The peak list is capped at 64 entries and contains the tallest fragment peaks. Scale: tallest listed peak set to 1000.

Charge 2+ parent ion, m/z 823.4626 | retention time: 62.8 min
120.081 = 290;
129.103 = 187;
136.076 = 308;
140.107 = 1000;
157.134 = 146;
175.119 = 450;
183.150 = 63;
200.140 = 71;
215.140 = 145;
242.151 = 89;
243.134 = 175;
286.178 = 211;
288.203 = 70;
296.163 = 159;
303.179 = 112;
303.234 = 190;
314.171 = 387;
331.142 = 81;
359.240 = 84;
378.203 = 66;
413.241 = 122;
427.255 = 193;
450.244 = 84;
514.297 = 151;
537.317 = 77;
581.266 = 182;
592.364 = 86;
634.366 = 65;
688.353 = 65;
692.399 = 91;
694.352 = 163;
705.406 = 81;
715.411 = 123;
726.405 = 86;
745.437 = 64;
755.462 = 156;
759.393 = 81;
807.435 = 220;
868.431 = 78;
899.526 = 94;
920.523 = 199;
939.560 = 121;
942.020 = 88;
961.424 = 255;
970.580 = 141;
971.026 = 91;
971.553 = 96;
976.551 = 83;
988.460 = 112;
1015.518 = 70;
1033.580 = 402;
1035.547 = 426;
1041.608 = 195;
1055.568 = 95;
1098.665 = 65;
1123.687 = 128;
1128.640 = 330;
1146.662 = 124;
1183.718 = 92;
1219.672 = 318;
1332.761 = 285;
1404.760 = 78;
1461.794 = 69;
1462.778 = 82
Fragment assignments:
| m/z | ion |
|---|---|
| 136.08 | Imm-Y |
| 157.13 | a1 |
| 175.12 | y1 |
| 286.18 | a2 |
| 296.16 | b2-H2O |
| 314.17 | b2 |
| 413.24 | int IK[+56.0262]D |
| 427.26 | b3 |
| 581.27 | y4 |
| 694.35 | y5 |
| 726.41 | b5 |
| 807.44 | y6 |
| 920.52 | y7 |
| 1035.55 | y8 |
| 1219.67 | y9 |
| 1332.76 | y10 |
| 1461.79 | y11 |
First choice: K[+56.0262]EIK[+56.0262]DILIQYDR
How sure: 85%
Theoretical neutral mass: 1644.9087 Da | Share of listed intensity explained: 37% | Bonds covered: 9 of 11 | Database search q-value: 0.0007 | Protein match: Small ribosomal subunit protein uS9 (RPS16, P62249) | Organism: Homo sapiens | Precursor neutral mass: 1644.911 Da | Order taken from the database: Q9-D11

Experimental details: Sample species: Homo sapiens. The sample: strain: U2OS; material: cells (histone gel bands from total extract). Cleaved with trypsin. Fragment spectra were generated by HCD and measured on Q Exactive HF.